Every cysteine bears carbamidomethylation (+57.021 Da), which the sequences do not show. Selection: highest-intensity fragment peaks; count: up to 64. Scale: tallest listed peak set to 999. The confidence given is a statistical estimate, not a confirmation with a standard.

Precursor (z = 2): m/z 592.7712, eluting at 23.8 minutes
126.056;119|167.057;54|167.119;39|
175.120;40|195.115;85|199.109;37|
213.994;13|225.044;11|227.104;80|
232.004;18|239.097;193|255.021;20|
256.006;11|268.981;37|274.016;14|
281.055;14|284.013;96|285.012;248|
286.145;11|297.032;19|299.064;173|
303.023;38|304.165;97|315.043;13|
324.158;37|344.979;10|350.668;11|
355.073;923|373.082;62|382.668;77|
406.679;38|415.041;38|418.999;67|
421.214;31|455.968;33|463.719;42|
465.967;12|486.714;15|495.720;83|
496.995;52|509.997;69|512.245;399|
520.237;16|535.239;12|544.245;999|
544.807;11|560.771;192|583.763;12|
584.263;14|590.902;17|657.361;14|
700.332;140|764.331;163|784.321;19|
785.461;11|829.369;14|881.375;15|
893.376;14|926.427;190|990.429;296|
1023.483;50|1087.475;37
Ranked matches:
1. PPPEPM(+15.99)SEER 0.99
Modifications: oxidation on M6
Formula: C49H77N13O19S
Monoisotopic mass: 1183.5179 Da
Share of listed intensity explained: 54%
Neutral mass: 1183.528 Da
Order not fixed by the main ion series: P5-M6, S7-E8
Fragment assignments:
  167.119 a2
  175.120 y1
  195.115 b2
  304.165 y2
  324.158 int(PPE)
  350.668 y6-CH4SO(2+)
  382.668 y6(2+)
  421.214 b4
  463.719 y8-CH4SO(2+)
  486.714 y8-H2O(2+)
  495.720 y8(2+)
  512.245 y9-CH4SO(2+)
  520.237 y4
  535.239 y9-H2O(2+)
  544.245 y9(2+)
  560.771 precursor-CH4SO(2+)
  583.763 precursor-H2O(2+)
  584.263 precursor-NH3(2+)
  700.332 y6-CH4SO
  764.331 y6
  881.375 b8
  893.376 y7
  926.427 y8-CH4SO
  990.429 y8
  1023.483 y9-CH4SO
  1087.475 y9

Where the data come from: Species: Homo sapiens. Fragmentation was done with HCD.